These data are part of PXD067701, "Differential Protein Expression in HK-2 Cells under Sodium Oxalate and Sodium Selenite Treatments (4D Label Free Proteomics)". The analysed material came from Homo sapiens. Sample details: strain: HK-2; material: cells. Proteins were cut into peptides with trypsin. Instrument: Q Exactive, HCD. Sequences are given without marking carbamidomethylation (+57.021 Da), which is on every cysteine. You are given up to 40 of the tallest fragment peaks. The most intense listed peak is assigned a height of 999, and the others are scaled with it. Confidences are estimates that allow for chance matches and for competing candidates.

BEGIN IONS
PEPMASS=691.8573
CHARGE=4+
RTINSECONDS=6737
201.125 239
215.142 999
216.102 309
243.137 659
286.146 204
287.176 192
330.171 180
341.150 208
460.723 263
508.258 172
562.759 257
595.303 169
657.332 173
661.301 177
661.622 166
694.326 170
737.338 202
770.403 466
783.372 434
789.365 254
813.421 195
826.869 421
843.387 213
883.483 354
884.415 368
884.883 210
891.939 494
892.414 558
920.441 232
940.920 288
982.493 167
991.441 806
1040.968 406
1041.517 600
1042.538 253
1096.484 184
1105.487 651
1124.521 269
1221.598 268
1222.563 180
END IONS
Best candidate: LPPGEYILVPSTFEPNKDGDFCIR
ID confidence: highly likely, 90%
Other contenders: none close
Mods: only the fixed ones; Molecular formula: C126H190N30O38S; Bonds covered: 7 of 23; Organism: Homo sapiens; Neutral mass: 2763.400 Da
Identified fragments: b_7 = 770.40; y_23(3+) = 884.42; b_8 = 883.48; y_9 = 1124.52; y_9(2+) = 562.76; y_14(2+) = 843.39; b_6 = 657.33; y_4 = 595.30